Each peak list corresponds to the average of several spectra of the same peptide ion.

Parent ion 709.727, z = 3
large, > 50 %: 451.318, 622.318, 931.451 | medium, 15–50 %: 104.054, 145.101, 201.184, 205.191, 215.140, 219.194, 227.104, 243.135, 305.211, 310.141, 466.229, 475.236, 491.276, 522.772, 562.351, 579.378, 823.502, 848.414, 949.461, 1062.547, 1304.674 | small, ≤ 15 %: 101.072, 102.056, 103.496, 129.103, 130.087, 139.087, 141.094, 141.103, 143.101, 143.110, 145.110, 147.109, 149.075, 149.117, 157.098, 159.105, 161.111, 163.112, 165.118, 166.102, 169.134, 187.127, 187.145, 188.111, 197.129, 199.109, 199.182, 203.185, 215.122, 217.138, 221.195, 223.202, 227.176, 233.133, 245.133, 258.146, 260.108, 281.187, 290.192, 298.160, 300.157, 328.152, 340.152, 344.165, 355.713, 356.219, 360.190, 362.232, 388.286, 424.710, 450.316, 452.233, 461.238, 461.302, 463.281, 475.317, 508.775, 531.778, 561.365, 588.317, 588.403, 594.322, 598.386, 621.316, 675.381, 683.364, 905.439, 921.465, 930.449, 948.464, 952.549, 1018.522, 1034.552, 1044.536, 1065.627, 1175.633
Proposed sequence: [iTRAQ8plex]-GEMPETLLEIMQK[iTRAQ8plex]
Probability: 99%
Modifications: an iTRAQ 8-plex tag on the N-terminus and an iTRAQ 8-plex tag on K13
Elemental formula: C79[13C]14H159N21[15N]2O28S2
Monoisotopic mass: 2126.1577 Da
Share of listed intensity explained: 62%
Organism: Escherichia coli
What each peak is:
m/z 101.072: immonium Q
m/z 102.056: immonium E
m/z 104.054: immonium M
m/z 187.145: internal TL-CO
m/z 197.129: internal TL-H2O
m/z 199.109: internal PE-CO
m/z 199.182: internal LL-CO
m/z 215.140: internal TL
m/z 217.138: internal IM-CO
m/z 227.104: internal PE
m/z 227.176: internal LL
m/z 243.135: internal LE
m/z 245.133: internal IM
m/z 260.108: internal MQ
m/z 290.192: y2²⁺
m/z 305.211: tag ion
m/z 310.141: internal PET-H2O
m/z 328.152: internal PET
m/z 355.713: y3²⁺
m/z 356.219: internal LLE
m/z 362.232: b1
m/z 451.318: y1
m/z 463.281: a2
m/z 491.276: b2
m/z 561.365: y2-H2O
m/z 562.351: y2-NH3
m/z 579.378: y2
m/z 594.322: a3
m/z 622.318: b3
m/z 683.364: internal PETLLE
m/z 823.502: y4
m/z 848.414: b5
m/z 921.465: a6
m/z 931.451: b6-H2O
m/z 949.461: b6
m/z 952.549: y5
m/z 1034.552: a7
m/z 1044.536: b7-H2O
m/z 1062.547: b7
m/z 1065.627: y6
m/z 1175.633: b8
m/z 1304.674: b9

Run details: Species sampled: Escherichia coli. Spectra were acquired by HCD fragmentation.